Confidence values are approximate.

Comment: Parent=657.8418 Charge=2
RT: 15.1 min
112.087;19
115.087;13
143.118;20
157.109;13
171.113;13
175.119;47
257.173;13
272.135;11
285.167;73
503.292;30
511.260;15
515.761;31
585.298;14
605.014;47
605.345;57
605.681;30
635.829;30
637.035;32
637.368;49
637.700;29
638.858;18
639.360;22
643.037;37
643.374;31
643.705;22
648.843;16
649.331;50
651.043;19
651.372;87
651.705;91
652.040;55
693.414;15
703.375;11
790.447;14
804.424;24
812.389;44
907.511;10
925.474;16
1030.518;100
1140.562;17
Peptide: AGRPETAEITNR
Est. probability: 99%
Formula: C53H91N19O20 | Theoretical neutral mass: 1313.6688 Da | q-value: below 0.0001 | Observed mass: 1313.669 Da
What each peak is: 1030.518 (y9) | 285.167 (b3) | 649.331 (precursor-NH3++) | 175.119 (y1) | 812.389 (b8) | 515.761 (y9++) | 503.292 (y4) | 804.424 (y7) | 112.087 (imm. R-NH3) | 1140.562 (b11) | 648.843 (precursor-H2O++) | 925.474 (b9) | 511.260 (b5) | 585.298 (y10-NH3++) | 257.173 (a3) | 157.109 (y1-H2O) | 272.135 (y2-NH3) | 703.375 (y6)

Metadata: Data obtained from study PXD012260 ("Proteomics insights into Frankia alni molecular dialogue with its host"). Sample origin: Frankia alni ACN14a. Sample details: strain: ACN14a. The proteins had been digested by trypsin. Mass spectrometer: Q Exactive.